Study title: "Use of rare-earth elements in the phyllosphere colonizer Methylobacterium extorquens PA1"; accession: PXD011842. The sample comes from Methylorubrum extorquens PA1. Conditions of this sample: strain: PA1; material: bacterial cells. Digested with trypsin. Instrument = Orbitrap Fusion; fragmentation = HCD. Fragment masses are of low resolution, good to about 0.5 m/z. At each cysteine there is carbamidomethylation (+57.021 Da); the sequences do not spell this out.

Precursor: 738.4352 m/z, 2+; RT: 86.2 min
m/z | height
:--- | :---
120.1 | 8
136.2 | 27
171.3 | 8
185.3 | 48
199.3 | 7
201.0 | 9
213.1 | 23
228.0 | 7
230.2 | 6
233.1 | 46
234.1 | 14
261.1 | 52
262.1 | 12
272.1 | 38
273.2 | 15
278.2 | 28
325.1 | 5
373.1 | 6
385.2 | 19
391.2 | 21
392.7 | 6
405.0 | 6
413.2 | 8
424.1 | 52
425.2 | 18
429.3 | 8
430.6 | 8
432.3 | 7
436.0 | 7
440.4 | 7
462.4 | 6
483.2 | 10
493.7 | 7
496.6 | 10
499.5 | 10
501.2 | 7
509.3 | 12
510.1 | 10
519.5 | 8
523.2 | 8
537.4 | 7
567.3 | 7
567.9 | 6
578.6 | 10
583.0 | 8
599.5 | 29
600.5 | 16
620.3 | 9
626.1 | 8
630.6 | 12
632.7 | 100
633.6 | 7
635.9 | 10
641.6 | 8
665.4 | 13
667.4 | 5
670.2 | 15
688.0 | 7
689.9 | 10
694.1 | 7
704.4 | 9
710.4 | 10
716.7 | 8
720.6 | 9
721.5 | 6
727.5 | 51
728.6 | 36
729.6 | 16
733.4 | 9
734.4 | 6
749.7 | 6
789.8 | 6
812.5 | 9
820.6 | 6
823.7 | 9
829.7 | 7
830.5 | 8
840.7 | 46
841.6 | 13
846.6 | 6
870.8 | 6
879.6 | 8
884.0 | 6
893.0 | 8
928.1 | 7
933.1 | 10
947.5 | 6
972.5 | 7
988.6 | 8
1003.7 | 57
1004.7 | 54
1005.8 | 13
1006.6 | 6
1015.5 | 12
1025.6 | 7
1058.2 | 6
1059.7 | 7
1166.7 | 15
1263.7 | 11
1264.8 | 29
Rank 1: VLPYYIQTILPR [confident, 99%]
Monoisotopic mass: 1474.8548 Da | Cleavages seen: 8 of 11 | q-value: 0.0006 | From protein: 2,3-bisphosphoglycerate-dependent phosphoglycerate mutase (gpmA, A9W5P5) | Order not fixed by the main ion series: V1-L2, T8-I9, P11-R12
Peak assignments:
immonium Y 136.2
a2 185.3
b2 213.1
y2 272.1
y3 385.2
y5 599.5
y10++ 632.7
y6-NH3 710.4
y6 727.5
b6 749.7
y7 840.7
y7 isotope 841.6
y8 1003.7
y9 1166.7
y10 1263.7